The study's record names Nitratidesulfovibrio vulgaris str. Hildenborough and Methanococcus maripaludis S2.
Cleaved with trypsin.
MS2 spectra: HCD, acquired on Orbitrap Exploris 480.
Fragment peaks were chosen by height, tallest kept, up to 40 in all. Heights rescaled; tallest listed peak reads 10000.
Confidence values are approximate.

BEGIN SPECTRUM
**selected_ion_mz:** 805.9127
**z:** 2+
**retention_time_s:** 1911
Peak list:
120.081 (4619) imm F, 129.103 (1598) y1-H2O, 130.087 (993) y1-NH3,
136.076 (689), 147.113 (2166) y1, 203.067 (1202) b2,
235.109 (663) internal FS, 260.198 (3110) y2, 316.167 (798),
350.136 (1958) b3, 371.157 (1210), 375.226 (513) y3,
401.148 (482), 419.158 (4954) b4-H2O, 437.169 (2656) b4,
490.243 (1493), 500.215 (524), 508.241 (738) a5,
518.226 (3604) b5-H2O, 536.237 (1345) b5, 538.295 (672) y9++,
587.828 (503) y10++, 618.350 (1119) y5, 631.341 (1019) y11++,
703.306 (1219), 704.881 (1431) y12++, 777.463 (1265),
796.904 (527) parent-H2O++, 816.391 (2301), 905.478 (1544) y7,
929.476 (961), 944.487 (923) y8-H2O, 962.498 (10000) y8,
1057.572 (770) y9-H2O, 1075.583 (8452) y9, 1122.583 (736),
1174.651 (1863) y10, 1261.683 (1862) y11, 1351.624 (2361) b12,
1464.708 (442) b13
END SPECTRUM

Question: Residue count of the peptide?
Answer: The peptide is 14 residues long.

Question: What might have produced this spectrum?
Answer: SDFSVIGTWKDDIK (confident, 99%)

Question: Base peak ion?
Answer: What appears at m/z 962.498 is y8, namely the last 8 residues (GTWKDDIK), charge 1+.

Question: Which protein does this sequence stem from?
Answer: Sulfite reductase, dissimilatory-type subunit alpha (dsvA, P45574, Nitratidesulfovibrio vulgaris), residues 232 to 245.

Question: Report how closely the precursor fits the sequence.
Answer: A theoretical m/z of 805.9067 puts the error at +7.5 ppm.

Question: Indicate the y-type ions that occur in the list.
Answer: y1, y2, y3, y5, y7, y8, y9, y10, y11 and y12.